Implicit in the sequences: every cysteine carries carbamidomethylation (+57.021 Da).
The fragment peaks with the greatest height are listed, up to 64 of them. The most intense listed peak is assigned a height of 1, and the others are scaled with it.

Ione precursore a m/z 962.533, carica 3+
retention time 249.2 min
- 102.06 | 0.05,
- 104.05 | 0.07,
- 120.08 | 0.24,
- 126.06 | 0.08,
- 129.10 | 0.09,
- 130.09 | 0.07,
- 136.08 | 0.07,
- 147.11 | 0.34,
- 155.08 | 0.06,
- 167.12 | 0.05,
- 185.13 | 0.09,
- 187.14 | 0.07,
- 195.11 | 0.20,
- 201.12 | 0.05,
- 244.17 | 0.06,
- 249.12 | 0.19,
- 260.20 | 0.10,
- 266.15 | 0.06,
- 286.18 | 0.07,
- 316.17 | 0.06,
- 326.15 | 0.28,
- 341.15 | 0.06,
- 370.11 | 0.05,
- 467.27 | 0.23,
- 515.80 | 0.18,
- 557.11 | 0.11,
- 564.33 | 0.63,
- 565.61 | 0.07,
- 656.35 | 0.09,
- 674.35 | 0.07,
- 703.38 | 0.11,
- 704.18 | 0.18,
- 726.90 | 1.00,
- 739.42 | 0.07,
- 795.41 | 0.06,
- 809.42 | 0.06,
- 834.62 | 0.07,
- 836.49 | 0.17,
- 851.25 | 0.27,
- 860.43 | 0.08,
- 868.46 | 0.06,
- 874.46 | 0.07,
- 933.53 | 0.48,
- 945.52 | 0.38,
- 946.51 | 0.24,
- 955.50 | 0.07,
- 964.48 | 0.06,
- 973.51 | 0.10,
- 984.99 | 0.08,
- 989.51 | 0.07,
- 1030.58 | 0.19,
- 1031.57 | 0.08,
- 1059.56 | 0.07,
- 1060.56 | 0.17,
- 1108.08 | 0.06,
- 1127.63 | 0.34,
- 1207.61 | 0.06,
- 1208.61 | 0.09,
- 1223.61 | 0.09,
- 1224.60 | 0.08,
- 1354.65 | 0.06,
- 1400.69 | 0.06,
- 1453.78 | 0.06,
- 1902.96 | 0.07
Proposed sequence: TFVPTACLLGFLLPPMPPPPPPGVEIK (confidence 0.90)
Intensity explained: 59%
Cleavages seen: 11 of 26
Protein's organism: Homo sapiens
Marked peaks:
147.11  y1
260.20  y2
739.42  y7
836.49  y8
933.53  y9
467.27  y9++
1030.58  y10
515.80  y10++
1127.63  y11
564.33  y11++
726.90  y14++
249.12  b2
1060.56  b10
1207.61  b11
129.10  y1-H2O
130.09  y1-NH3
155.08  int PG
167.12  int PP-CO
195.11  int PP
326.15  int PPM
656.35  int PTACLL
102.06  immonium E
104.05  immonium M
120.08  immonium F

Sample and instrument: The specimen is from Homo sapiens. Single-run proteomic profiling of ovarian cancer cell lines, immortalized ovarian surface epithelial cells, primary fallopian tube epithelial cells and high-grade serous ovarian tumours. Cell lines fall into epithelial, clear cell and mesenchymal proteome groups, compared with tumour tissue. The sample: material: cell line; strain: OVISE. The digest was prepared with trypsin. MS/MS fragmentation: HCD.